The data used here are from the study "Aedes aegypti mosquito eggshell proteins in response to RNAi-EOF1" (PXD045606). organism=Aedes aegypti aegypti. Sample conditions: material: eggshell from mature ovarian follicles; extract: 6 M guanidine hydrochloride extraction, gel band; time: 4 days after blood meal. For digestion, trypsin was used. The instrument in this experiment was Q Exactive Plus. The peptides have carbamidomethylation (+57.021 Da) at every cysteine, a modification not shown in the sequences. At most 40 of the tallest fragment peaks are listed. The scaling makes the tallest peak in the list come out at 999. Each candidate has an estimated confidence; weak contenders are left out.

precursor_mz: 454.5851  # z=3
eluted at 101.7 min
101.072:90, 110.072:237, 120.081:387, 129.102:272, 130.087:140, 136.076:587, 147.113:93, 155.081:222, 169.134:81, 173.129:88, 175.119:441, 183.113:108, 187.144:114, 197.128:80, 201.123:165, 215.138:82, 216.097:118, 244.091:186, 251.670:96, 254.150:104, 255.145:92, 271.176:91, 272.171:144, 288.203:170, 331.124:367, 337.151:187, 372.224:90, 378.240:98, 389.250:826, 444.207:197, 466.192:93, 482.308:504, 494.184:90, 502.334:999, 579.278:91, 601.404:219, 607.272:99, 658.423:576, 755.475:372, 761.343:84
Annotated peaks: 175.119 is y(1) +R, 288.203 is y(2) +L, 389.250 is y(3) +T, 502.334 is y(4) +I, 251.670 is y(4)^2+, 601.404 is y(5) +V, 658.423 is y(6) +G, 755.475 is y(7) +P, 378.240 is y(7)^2+, 201.123 is b(2) +IS, 444.207 is b(4) +QD, 607.272 is b(5) +Y, 761.343 is b(7) +PG, 271.176 is y(2)-NH3, 372.224 is y(3)-NH3, 183.113 is b(2)-H2O, 173.129 is a(2), 579.278 is a(5), 155.081 is int PG, 187.144 is int IT-CO, 197.128 is int IT-H2O, 215.138 is int IT, 216.097 is int SQ, 244.091 is int QD, 254.150 is int PGV, 331.124 is int SQD, 494.184 is int SQDY, 101.072 is immonium Q, 136.076 is immonium Y
Candidates, best first:
* ISQDYPGVITLR (0.99)
Modified residues: none | Chemical formula: C61H100N16O19 | Theoretical neutral mass: 1360.7351 Da | Matched intensity: 75% | Bond coverage: 9 of 11 | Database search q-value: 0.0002 | Precursor neutral mass: 1360.733 Da | Order taken from the database: I1-S2, Q3-D4